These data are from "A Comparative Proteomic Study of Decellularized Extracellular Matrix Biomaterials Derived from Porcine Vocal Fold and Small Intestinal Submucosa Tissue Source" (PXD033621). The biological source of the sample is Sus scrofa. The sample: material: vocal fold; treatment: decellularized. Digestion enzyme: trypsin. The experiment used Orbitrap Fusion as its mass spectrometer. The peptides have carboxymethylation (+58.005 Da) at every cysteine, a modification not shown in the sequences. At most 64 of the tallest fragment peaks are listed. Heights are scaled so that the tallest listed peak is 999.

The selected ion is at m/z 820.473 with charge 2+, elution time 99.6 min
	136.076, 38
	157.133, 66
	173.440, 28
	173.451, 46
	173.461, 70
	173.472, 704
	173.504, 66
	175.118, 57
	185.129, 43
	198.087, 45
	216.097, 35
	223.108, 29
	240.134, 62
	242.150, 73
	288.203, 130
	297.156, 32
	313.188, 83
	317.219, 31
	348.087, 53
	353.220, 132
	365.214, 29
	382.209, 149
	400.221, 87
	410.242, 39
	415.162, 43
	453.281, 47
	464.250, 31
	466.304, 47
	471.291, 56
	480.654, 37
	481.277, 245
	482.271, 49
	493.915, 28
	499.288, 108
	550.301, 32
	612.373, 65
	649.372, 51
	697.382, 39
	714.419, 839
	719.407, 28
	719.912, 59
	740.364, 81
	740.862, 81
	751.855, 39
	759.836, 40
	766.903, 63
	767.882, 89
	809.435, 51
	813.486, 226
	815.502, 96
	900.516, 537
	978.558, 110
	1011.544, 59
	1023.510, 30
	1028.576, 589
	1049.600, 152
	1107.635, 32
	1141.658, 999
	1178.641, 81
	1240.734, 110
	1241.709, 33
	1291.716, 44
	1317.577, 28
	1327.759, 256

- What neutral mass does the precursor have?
  The value is 1638.931 Da, the product of (m/z − 1.00728) and 2.

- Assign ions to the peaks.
  y(1) +R (175.118), y(2) +L (288.203), y(6) (714.419), y(7) +V (813.486), y(8) +S (900.516), y(9) +Q (1028.576), y(10) +L (1141.658), y(11) +V (1240.734), y(12) +S (1327.759), b(2) +AL (185.129), b(3) +Q (313.188), b(4) +S (400.221), b(5) +V (499.288), b(6) +L (612.373), y(6)-NH3 (697.382), y(9)-NH3 (1011.544), y(13)-H2O^2+ (719.407), b(4)-H2O (382.209), b(5)-H2O (481.277), a(2) (157.133), a(5) (471.291), int. QS-H2O (198.087), int. QS (216.097), int. LQ (242.150)

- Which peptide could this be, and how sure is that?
  #1 ALQSVLQSVPLSELR (99%)

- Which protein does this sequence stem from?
  26S proteasome non-ATPase regulatory subunit 5 (PSMD5, A0A4X1UT36), residues 24 to 38; number of other genes with the same peptide: 14.

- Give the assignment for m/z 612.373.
  m/z 612.373 is labelled b(6), which refers to the first 6 residues (ALQSVL), charge 1+.

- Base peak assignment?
  The peak at m/z 1141.658 is assigned to y(10), which represents the last 10 residues (LQSVPLSELR), charge 1+.